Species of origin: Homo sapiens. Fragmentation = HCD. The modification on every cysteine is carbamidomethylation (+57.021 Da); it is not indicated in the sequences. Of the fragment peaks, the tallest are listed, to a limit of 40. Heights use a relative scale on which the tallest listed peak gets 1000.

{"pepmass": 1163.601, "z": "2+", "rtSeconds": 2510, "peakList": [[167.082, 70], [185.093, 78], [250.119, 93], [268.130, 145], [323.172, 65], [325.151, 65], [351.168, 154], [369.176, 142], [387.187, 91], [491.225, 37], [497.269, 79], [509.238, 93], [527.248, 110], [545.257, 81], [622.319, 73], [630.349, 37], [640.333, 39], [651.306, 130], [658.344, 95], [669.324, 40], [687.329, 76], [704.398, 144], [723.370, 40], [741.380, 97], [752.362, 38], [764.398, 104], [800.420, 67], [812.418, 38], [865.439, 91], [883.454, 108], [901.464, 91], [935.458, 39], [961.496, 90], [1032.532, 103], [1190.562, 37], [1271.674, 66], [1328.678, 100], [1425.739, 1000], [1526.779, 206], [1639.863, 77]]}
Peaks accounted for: y8 = 704.398; y11 = 961.496; y12 = 1032.532; y15 = 1271.674; y16 = 1328.678; y17 = 1425.739; y18 = 1526.779; y19 = 1639.863; b8 = 687.329; b9 = 800.420; b10 = 901.464; b8-18 = 669.324; b10-18 = 883.454; int PS-18 = 167.082; int PS = 185.093; int PGPA = 323.172; int PSTT = 387.187; int PSTTSA = 545.257
Proposed peptide: AAPSTTSALTPGPAAAAADAAASSVAK
Match probability: 90%
Formula: C98H164N28O37
Theoretical neutral mass: 2325.1812 Da
Explained intensity: 59%
Bonds covered: 8 of 26
Neutral mass: 2325.187 Da